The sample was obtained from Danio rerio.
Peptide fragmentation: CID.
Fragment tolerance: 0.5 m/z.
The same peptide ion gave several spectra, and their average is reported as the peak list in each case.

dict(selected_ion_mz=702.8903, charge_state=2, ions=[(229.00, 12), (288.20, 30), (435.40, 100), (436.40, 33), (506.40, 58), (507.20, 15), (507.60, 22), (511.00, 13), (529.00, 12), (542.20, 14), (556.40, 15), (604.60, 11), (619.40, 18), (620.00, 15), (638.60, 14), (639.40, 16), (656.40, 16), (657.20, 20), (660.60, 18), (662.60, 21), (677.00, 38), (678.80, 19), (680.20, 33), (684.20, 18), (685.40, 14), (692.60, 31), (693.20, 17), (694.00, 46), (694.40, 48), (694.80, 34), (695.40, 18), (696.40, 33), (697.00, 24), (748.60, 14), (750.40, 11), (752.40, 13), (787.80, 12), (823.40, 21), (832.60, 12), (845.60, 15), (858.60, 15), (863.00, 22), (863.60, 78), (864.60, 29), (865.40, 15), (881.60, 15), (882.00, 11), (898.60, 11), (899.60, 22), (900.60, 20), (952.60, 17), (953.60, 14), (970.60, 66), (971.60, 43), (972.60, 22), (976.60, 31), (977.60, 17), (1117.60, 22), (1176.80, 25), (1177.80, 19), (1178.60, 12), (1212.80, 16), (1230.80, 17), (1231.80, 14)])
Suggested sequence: VESLLDEIAFLR (prob. 0.99)
Intensity explained: 53%
Explained peaks: 435.40 y3; 863.60 y7; 970.60 b9; 506.40 y4; 694.00 parent-H2O++; 971.60 b9 isotope; 436.40 y3 isotope; 976.60 y8; 288.20 y2 or a3; 864.60 y7 isotope; 1176.80 y10; 899.60 b8; 1117.60 b10; 1177.80 y10 isotope; 619.40 y5; 977.60 y8 isotope; 1230.80 b11; 952.60 b9-H2O; 1212.80 b11-H2O; 639.40 b6-H2O; 507.20 y4 isotope; 845.60 y7-H2O; 881.60 b8-H2O; 748.60 y6; 542.20 b5; 1231.80 b11 isotope; 229.00 b2